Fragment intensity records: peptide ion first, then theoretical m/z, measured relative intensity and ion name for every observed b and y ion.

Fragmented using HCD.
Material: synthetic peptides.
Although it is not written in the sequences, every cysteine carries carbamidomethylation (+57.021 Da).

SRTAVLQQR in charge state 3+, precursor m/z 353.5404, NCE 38
175.12=1000 <y1>
244.14=40 <b2>
303.18=62 <y2>
345.19=65 <b3>
408.24=45 <y7++>
416.23=115 <b4>
431.24=52 <y3>
515.29=77 <b5>
544.32=40 <y4>

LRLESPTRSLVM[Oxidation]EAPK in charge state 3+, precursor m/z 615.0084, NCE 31
147.11=162 <y1>
244.17=1000 <y2>
270.19=34 <b2>
315.20=186 <y3>
477.28=49 <b8++>
512.32=86 <b4>
577.34=59 <b10++>
591.28=23 <y5>
599.35=43 <b5>
622.84=22 <y11++>
626.87=237 <b11++>
666.35=100 <y12++>
690.35=39 <y6>
700.39=131 <b12++>
764.91=598 <b13++>
787.42=151 <y14++>
797.45=23 <b7>
800.43=815 <b14++>
890.47=24 <y8>

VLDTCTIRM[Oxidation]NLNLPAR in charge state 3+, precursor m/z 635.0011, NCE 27
172.11=3 <y3++>
175.12=27 <y1>
213.16=187 <b2>
246.16=3 <y2>
328.19=49 <b3>
343.21=46 <y3>
429.23=18 <b4>
456.29=27 <y4>
480.25=3 <b8++>
550.80=46 <y9++>
553.77=5 <b9++>
570.34=107 <y5>
589.27=5 <b5>
607.35=29 <y10++>
610.79=13 <b10++>
657.87=72 <y11++>
667.33=10 <b11++>
683.42=14 <y6>
724.36=6 <b12++>
737.88=117 <y12++>
780.90=7 <b13++>
788.41=219 <y13++>
797.46=7 <y7>
845.92=1000 <y14++>
902.46=199 <y15++>
944.50=6 <y8>
959.50=3 <b8>
1220.58=6 <b10>

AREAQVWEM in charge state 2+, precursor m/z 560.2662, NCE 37
150.06=463 <y1>
228.15=38 <b2>
278.65=38 <b5++>
279.10=37 <y2>
357.19=47 <b3>
421.22=117 <b7++>
428.23=98 <b4>
485.74=36 <b8++>
556.28=717 <b5>
655.35=1000 <b6>
841.43=508 <b7>
970.47=220 <b8>

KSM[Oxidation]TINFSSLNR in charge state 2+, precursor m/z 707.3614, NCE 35
175.12=489 <y1>
216.13=101 <b2>
289.16=61 <y2>
363.17=49 <b3>
402.25=55 <y3>
464.22=28 <b4>
489.28=152 <y4>
576.31=374 <y5>
723.38=395 <y6>
837.42=1000 <y7>
838.41=281 <b7>
950.51=407 <y8>
1051.55=426 <y9>
1198.59=43 <y10>
1285.62=133 <y11>

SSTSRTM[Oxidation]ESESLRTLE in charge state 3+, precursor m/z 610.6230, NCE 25
148.06=508 <y1>
175.07=351 <b2>
261.14=123 <y2>
276.12=21 <b3>
359.71=53 <y6++>
362.19=22 <y3>
363.15=12 <b4>
384.17=28 <b7++>
448.69=130 <b8++>
467.75=27 <y8++>
492.21=109 <b9++>
518.29=145 <y4>
519.25=55 <b5>
556.73=108 <b10++>
600.25=73 <b11++>
620.30=36 <b6>
631.38=151 <y5>
718.41=572 <y6>
734.36=103 <y12++>
734.84=121 <b13++>
767.34=59 <b7>
777.88=473 <y13++>
785.36=151 <b14++>
828.40=1000 <y14++>
841.90=269 <b15++>
847.45=279 <y7>
871.91=161 <y15++>
896.38=72 <b8>
934.48=135 <y8>
983.41=26 <b9>
1063.53=54 <y9>

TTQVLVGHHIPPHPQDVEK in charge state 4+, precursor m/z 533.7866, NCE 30
147.11=312 <y1>
203.10=461 <b2>
331.16=59 <b3>
358.18=278 <y6++>
375.22=160 <y3>
478.58=46 <y12+++>
497.59=93 <y13+++>
523.77=1000 <y9++>
530.61=201 <y14+++>
568.31=500 <y15+++>
580.31=154 <y10++>
601.33=635 <y16+++>
644.01=338 <y17+++>
648.84=85 <y11++>
715.36=471 <y6>
717.37=64 <y12++>
745.88=164 <y13++>
795.41=153 <y14++>
851.95=229 <y15++>
949.47=60 <y8>
1046.53=435 <y9>

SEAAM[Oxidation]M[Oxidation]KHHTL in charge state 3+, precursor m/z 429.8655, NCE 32
132.10=284 <y1>
217.08=1000 <b2>
233.15=322 <y2>
370.21=331 <y3>
465.22=153 <y7++>
500.74=293 <y8++>
507.27=197 <y4>
536.26=515 <y9++>
600.78=123 <y10++>
635.36=153 <y5>
782.40=117 <y6>

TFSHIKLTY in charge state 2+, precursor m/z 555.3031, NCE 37
182.08=1000 <y1>
249.12=409 <b2>
283.13=634 <y2>
336.16=46 <b3>
387.73=263 <y6++>
414.24=55 <b7++>
431.25=158 <y7++>
464.77=28 <b8++>
473.21=627 <b4>
504.78=46 <y8++>
524.31=365 <y4>
586.30=494 <b5>
637.39=171 <y5>
714.39=151 <b6>
774.45=117 <y6>
827.48=123 <b7>
861.48=175 <y7>

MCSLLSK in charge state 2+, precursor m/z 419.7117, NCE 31
147.11=180 <y1>
234.14=489 <y2>
292.08=162 <b2>
347.23=289 <y3>
354.19=48 <y6++>
379.11=67 <b3>
460.31=93 <y4>
492.19=12 <b4>
547.34=706 <y5>
707.38=1000 <y6>

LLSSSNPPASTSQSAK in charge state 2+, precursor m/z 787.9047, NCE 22
147.11=21 <y1>
218.15=17 <y2>
227.18=82 <b2>
305.18=40 <y3>
314.21=55 <b3>
401.24=25 <b4>
433.24=12 <y4>
438.72=2 <y9++>
487.25=166 <y10++>
488.27=57 <b5>
520.27=42 <y5>
544.27=23 <y11++>
587.79=13 <y12++>
602.31=363 <b6>
621.32=36 <y6>
631.30=38 <y13++>
674.82=224 <y14++>
699.37=43 <b7>
708.35=71 <y7>
731.36=24 <y15++>
779.39=260 <y8>
796.42=4 <b8>
867.46=25 <b9>
876.44=150 <y9>
954.49=9 <b10>
973.49=1000 <y10>
1055.54=6 <b11>
1087.54=133 <y11>
1142.57=1 <b12>
1174.57=54 <y12>
1261.60=30 <y13>
1270.63=7 <b13>
1348.63=51 <y14>
1357.66=4 <b14>
1428.70=7 <b15>

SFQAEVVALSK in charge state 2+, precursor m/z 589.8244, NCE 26
147.11=31 <y1>
234.14=169 <y2>
235.11=394 <b2>
308.71=6 <y6++>
347.23=95 <y3>
363.17=284 <b3>
418.27=244 <y4>
434.20=113 <b4>
472.77=457 <y9++>
517.33=239 <y5>
546.31=79 <y10++>
563.25=66 <b5>
616.40=242 <y6>
662.31=46 <b6>
745.45=443 <y7>
761.38=27 <b7>
816.48=1000 <y8>
832.42=26 <b8>
944.54=678 <y9>

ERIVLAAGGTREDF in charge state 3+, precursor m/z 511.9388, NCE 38
166.09=329 <y1>
200.12=6 <b3++>
249.66=25 <b4++>
281.11=66 <y2>
286.15=183 <b2>
306.20=21 <b5++>
334.16=4 <y5++>
341.72=28 <b6++>
362.67=14 <y6++>
377.23=6 <b7++>
391.18=9 <y7++>
399.24=213 <b3>
410.16=8 <y3>
498.30=875 <b4>
562.83=23 <b11++>
566.26=86 <y4>
611.39=973 <b5>
627.35=16 <b12++>
667.30=128 <y5>
682.42=988 <b6>
684.87=97 <b13++>
724.33=337 <y6>
753.46=79 <b7>
781.35=1000 <y7>
810.48=27 <b8>
852.38=341 <y8>
867.50=8 <b9>
923.42=120 <y9>
1036.51=6 <y10>

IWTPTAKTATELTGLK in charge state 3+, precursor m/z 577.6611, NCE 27
147.11=59 <y1>
159.11=2 <y3++>
260.20=8 <y2>
300.17=254 <b2>
317.22=16 <y3>
399.73=32 <b7++>
401.22=69 <b3>
418.27=16 <y4>
467.27=5 <y9++>
531.31=13 <y10++>
531.35=12 <y5>
536.30=5 <b10++>
566.83=21 <y11++>
617.36=40 <y12++>
660.39=12 <y6>
665.88=668 <y13++>
716.41=1000 <y14++>
761.44=38 <y7>
798.45=64 <b7>
809.45=231 <y15++>
832.48=32 <y8>
933.53=44 <y9>
1061.62=22 <y10>
1132.66=12 <y11>
1233.70=9 <y12>
1330.76=12 <y13>